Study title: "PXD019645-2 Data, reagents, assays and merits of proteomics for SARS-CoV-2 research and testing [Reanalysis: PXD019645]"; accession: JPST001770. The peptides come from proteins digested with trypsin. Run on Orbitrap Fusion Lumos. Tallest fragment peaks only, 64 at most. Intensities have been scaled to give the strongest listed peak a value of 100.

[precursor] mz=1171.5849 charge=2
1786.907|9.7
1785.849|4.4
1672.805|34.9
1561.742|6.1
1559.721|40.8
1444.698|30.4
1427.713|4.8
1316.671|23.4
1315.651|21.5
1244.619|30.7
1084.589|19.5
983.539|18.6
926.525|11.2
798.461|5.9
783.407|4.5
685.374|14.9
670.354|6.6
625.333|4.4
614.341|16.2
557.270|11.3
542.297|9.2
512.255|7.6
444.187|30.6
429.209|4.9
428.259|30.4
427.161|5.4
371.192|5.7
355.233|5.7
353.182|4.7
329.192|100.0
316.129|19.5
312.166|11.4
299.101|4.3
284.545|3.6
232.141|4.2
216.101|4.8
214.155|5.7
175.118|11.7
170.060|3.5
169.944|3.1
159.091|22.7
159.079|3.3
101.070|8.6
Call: WEQLLLDEAC[+57.0215]TGGALAWVPGR
Confidence: very high, 99%
Elemental formula: C105H160N28O31S; Calculated monoisotopic mass: 2341.1525 Da; Bonds covered: 18 of 20; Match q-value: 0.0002; Order not fixed by the main ion series: W1-E2, G13-A14
Labelled peaks:
y3: 329.192
y15: 1559.721
y16: 1672.805
y12: 1244.619
b3: 444.187
y4: 428.259
y14: 1444.698
imm(W): 159.091
y13: 1315.651
y11: 1084.589
b2: 316.129
y10: 983.539
y5: 614.341
y6: 685.374
y1: 175.118
y3-NH3: 312.166
b4: 557.270
y9: 926.525
imm(Q): 101.070
b5: 670.354
y7: 798.461
internal QLL: 355.233
internal EQL: 371.192
b3-NH3: 427.161
internal EQL-H2O: 353.182
y2: 232.141